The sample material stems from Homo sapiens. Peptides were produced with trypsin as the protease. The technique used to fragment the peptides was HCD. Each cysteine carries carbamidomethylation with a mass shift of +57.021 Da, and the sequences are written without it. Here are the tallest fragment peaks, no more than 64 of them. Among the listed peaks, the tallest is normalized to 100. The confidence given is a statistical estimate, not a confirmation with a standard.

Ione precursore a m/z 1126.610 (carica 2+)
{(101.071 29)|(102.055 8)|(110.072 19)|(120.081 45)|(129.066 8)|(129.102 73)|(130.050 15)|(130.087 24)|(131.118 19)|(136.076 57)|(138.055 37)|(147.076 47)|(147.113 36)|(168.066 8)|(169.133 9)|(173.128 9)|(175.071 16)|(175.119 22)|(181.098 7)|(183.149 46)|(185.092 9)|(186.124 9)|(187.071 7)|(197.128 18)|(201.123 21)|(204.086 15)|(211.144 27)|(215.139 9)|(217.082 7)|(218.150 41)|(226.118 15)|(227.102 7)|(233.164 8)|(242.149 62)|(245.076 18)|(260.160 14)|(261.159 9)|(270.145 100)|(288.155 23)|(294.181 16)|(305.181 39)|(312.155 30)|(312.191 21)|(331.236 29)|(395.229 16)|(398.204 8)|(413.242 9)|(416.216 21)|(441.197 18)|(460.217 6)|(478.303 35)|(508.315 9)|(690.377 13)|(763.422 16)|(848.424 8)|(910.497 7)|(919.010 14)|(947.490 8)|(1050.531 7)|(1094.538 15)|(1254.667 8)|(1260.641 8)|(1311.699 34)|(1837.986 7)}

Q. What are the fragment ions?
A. 147.11: y1 +K; 218.15: y2 +A; 331.24: y3 +L; 478.30: y4 +F; 763.42: y7 +GEV; 910.50: y8 +F; 1254.67: y11 +KSE; 1311.70: y12 +G; 919.01: y17 2+; 175.07: b2 +SS; 288.16: b3 +L; 416.22: b4 +Q; 129.10: y1-H2O; 130.09: y1-NH3; 201.12: y2-NH3; 270.15: b3-H2O; 398.20: b4-H2O; 147.08: a2; 260.16: a3; 294.18: int. PIT-H2O; 312.19: int. PIT; 413.24: int. PITT; 101.07: imm. Q; 102.06: imm. E; 120.08: imm. F

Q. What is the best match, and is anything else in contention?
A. SSLQPITTLGKSEFGEVFLAK - almost certain